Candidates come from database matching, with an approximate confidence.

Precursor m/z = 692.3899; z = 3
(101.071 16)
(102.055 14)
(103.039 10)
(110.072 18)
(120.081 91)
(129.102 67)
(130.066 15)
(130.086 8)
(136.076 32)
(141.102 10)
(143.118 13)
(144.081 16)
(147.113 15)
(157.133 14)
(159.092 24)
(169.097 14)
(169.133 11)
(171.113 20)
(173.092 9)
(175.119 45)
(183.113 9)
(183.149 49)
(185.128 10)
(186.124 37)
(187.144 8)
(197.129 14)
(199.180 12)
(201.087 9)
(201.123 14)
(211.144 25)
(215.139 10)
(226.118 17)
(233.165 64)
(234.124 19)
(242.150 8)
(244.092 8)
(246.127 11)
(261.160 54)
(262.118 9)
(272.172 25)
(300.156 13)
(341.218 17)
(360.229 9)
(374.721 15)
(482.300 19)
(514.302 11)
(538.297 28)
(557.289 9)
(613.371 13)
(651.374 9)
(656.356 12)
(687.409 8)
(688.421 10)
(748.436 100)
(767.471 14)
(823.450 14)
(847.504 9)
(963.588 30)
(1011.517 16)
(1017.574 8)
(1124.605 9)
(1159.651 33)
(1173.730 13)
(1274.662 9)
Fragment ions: 748.436 = y6 | 120.081 = immonium F | 233.165 = a2 | 261.160 = b2 | 175.119 = y1 | 1159.651 = y10 | 136.076 = immonium Y | 538.297 = y4 | 101.071 = immonium Q | 374.721 = y6^2 | 102.055 = immonium E | 300.156 = VAE internal | 847.504 = y7 | 360.229 = b3
Top hit: IFVAELKDPSQVPIYSLR (confident)
Elemental formula: C97H155N23O27 | Bond coverage: 7 of 17 | Neutral mass: 2074.148 Da

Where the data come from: The biological source of the sample is Homo sapiens. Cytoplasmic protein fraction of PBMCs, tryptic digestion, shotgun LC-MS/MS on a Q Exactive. Sample conditions: material: peripheral blood mononuclear cells; treatment: inflammatory stimulation; extract: cytoplasmic protein fraction; method: Q Exactive, shotgun LC-MS/MS. Enzyme: trypsin. Fragmentation method: HCD.